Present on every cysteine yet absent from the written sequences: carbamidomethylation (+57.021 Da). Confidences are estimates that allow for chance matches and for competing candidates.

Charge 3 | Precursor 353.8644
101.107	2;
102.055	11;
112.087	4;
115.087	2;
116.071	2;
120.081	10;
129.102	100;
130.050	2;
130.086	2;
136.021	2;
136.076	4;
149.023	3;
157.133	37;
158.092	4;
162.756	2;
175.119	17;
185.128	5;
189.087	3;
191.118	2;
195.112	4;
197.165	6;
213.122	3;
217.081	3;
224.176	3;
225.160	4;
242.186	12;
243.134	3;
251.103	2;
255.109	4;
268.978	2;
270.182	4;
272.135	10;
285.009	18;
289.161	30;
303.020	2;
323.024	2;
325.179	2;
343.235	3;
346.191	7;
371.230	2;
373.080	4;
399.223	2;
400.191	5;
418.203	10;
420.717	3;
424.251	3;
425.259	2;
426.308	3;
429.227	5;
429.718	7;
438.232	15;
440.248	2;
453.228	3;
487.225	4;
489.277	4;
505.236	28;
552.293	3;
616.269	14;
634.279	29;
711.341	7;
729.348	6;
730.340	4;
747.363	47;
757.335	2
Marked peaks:
- 175.119: y1
- 289.161: y2
- 418.203: y3
- 505.236: y4
- 634.279: y5
- 747.363: y6
- 438.232: y7(2+)
- 185.128: b2
- 426.308: b4
- 158.092: y1-17
- 272.135: y2-17
- 400.191: y3-18
- 487.225: y4-18
- 616.269: y5-18
- 729.348: y6-18
- 730.340: y6-17
- 429.227: y7-18(2+)
- 429.718: y7-17(2+)
- 157.133: a2
- 189.087: internal-ES-28
- 217.081: internal-ES
- 242.186: internal-LK
- 243.134: internal-LE
- 371.230: internal-KLE
- 101.107: imm(K)
- 102.055: imm(E)
- 112.087: imm(R-17)
Possible peptides:
1. ALKLESENR (confidence 99%)
Modified residues: none; Formula: C44H78N14O16; Precursor mass error: -0.6 ppm; Species: Homo sapiens; Precursor neutral mass: 1058.571 Da; Order not fixed by the main ion series: A1-L2

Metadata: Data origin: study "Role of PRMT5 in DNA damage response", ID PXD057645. The origin of the sample is Homo sapiens. The digest was prepared with trypsin. How were the spectra acquired? On Orbitrap Exploris 240, using HCD.